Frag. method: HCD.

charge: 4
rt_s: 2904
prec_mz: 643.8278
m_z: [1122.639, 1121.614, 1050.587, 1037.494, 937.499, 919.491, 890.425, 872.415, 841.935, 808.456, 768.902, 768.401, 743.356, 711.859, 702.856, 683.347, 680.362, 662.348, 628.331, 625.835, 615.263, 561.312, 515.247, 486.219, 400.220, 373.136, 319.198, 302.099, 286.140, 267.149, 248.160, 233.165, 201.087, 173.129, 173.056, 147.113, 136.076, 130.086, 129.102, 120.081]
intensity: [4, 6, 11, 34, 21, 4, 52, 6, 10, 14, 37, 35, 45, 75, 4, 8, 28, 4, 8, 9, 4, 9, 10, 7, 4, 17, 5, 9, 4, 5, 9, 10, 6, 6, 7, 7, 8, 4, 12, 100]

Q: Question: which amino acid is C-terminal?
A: Lysine [K].

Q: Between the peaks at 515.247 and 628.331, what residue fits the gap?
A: With a residue mass of 113.084, leucine or isoleucine (L/I) matches the gap of 113.084.

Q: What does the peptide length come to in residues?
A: A total of 23 residues.

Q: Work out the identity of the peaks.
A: F immonium (120.081), y1-H2O (129.102), y1-NH3 (130.086), Y immonium (136.076), y1 (147.113), internal GD (173.056), internal EA (201.087), y2 (248.160), internal IGD (286.140), internal GDE (302.099), y3 (319.198), internal GDEA (373.136), b4 (400.220), b5 (515.247), y10++ (561.312), y11++ (625.835), b6 (628.331), y6-H2O (662.348), y6 (680.362), y12++ (683.347), y13-H2O++ (702.856), y13++ (711.859), b7 (743.356), y14++ (768.401), y14++ M+1 (768.902), y7 (808.456), y15++ (841.935), b8-H2O (872.415), b8 (890.425), y8-H2O (919.491), y8 (937.499), b9 (1037.494), y9 (1050.587), y10 (1121.614)

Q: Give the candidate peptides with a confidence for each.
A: KGVDDLDFFIGDEAIEKPTYATK (secure, 99%)

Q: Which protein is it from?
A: Actin-related protein 3 (ACTR3, P61158), residues 53 to 75.

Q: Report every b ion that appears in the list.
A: b4, b5, b6, b7, b8 and b9.